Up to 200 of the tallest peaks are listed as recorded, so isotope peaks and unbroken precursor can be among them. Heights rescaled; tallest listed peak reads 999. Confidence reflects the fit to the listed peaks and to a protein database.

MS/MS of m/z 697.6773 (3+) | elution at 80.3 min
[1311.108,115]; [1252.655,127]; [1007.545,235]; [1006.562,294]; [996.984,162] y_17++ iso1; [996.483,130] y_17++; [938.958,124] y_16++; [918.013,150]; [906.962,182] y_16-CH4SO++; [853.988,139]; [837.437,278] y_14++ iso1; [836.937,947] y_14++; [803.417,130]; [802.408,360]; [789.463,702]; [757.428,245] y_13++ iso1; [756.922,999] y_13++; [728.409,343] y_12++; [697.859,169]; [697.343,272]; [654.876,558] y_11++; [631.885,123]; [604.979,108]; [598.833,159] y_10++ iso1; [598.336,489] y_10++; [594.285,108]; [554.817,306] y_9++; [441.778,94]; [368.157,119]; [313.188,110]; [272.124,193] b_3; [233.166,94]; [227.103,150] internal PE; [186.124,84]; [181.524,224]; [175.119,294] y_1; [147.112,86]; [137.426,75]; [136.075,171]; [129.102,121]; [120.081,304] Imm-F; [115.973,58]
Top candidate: VDGM[+15.9949]C[+57.0215]GFLSPEFPPRPLR (confidence 0.99)
Elemental formula: C93H143N25O26S2
Matched intensity: 58%
Cleavages seen: 10 of 17
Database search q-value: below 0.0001
Protein match: 2-oxoglutarate dehydrogenase, mitochondrial (TGME49_244200, S8F732)
Position in protein: 256-273
Species: Toxoplasma gondii
Stretches of unproven order: P10-L17

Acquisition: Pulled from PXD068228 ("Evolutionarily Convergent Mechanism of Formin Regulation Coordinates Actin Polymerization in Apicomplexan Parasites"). The biological material was derived from Toxoplasma gondii ME49. Recorded for this sample: strain: ME49; extract: in-gel tryptic digest. Digested with trypsin. These spectra were measured on Orbitrap Eclipse.